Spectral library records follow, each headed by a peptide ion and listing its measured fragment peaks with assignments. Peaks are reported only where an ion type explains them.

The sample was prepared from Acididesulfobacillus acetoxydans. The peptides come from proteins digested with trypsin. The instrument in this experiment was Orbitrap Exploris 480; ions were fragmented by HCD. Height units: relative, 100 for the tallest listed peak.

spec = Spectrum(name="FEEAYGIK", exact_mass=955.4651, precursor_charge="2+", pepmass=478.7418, peakList=[(102.056, 8, "immonium E"), (120.081, 100, "immonium F"), (129.103, 22, "y1-H2O"), (130.087, 5, "y1-NH3"), (136.076, 8, "immonium Y"), (147.113, 10, "y1"), (249.125, 39, "a2"), (260.197, 4, "y2"), (277.120, 12, "b2"), (292.131, 2, "internal AYG"), (317.220, 10, "y3"), (406.163, 2, "b3"), (421.172, 6, "internal EAYG"), (551.323, 11, "y5"), (662.353, 5, "y6-H2O"), (680.365, 48, "y6"), (791.397, 7, "y7-H2O"), (809.408, 30, "y7")])
Match confidence: firm

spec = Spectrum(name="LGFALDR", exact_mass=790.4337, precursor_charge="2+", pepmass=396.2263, peakList=[(112.087, 3, "immonium R-NH3"), (120.081, 53, "immonium F"), (143.119, 7, "a2"), (171.114, 11, "b2"), (175.120, 34, "y1"), (191.119, 11, "internal FA-CO"), (219.113, 5, "internal FA"), (273.122, 4, "y2-NH3"), (276.138, 4, "internal GFA"), (290.149, 4, "y2"), (311.173, 5, "y5++"), (318.183, 3, "b3"), (403.231, 25, "y3"), (474.269, 51, "y4"), (621.338, 39, "y5"), (678.359, 100, "y6")])
Match confidence: firm

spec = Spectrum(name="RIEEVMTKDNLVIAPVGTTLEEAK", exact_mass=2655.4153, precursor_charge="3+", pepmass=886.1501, peakList=[(129.103, 15, "y1-H2O"), (147.114, 8, "y1"), (200.142, 4, "y2-H2O"), (228.136, 7, "internal NL"), (270.193, 6, "b2"), (399.236, 7, "b3"), (522.789, 12, "y10++"), (528.282, 8, "b4"), (551.786, 15, "b9++"), (608.810, 13, "b10++"), (627.350, 34, "b5"), (656.845, 8, "b11-NH3++"), (665.350, 19, "b11++"), (706.376, 18, "b12-NH3++"), (714.886, 28, "b12++"), (730.401, 8, "a6"), (758.395, 40, "b6"), (771.425, 13, "b13++"), (798.436, 6, "b14-NH3++"), (806.940, 12, "b14++"), (848.438, 16, "y8"), (859.437, 36, "b7"), (947.516, 7, "y9"), (1044.564, 100, "y10"), (1115.598, 51, "y11"), (1228.690, 50, "y12"), (1327.751, 16, "y13")])
Match confidence: firm

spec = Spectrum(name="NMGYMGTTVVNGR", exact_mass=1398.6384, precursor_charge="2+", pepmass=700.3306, peakList=[(104.053, 11, "immonium M"), (136.076, 16, "immonium Y"), (175.120, 5, "y1"), (193.099, 3, "internal GY-CO"), (218.097, 39, "a2"), (221.094, 3, "internal GY"), (229.067, 6, "b2-NH3"), (232.142, 5, "y2"), (246.092, 77, "b2"), (286.089, 5, "b3-NH3"), (303.114, 47, "b3"), (346.186, 10, "y3"), (352.136, 10, "internal MGY"), (438.182, 12, "a4"), (445.253, 16, "y4"), (449.155, 3, "b4-NH3"), (466.177, 16, "b4"), (544.325, 10, "y5"), (580.188, 3, "b5-NH3"), (645.373, 25, "y6"), (746.418, 18, "y7"), (803.442, 100, "y8"), (934.484, 96, "y9"), (1097.546, 28, "y10"), (1136.562, 5, "y11-H2O"), (1154.571, 89, "y11")])
Match confidence: firm